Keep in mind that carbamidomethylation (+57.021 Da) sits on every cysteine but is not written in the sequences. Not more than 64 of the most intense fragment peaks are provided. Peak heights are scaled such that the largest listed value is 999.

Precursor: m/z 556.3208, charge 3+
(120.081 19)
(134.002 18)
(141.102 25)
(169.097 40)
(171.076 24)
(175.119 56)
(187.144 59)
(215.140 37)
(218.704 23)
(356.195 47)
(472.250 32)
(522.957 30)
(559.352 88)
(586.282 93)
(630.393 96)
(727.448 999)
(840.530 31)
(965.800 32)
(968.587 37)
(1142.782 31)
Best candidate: TIEQNIQLPAALLSR, 99%
Theoretical neutral mass: 1665.9414 Da; Bonds covered: 8 of 14; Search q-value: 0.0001
Fragment matches: 141.10 int PA-CO; 169.10 int PA; 175.12 y1; 187.14 a2; 215.14 b2; 356.20 int QNI; 559.35 y5; 586.28 b5; 630.39 y6; 727.45 y7; 840.53 y8; 968.59 y9

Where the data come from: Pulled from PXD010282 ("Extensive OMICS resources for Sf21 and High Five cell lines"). Species in the dataset: Spodoptera frugiperda and Trichoplusia ni. Conditions of this sample: strain: High Five; material: cells; extract: tryptic peptides, high pH reversed-phase prefractionated; method: MaxQuant Andromeda peak list, HCD FTMS. The digest was prepared with trypsin. Processing: isotope clusters collapsed and converted to charge 1; other peaks left as measured.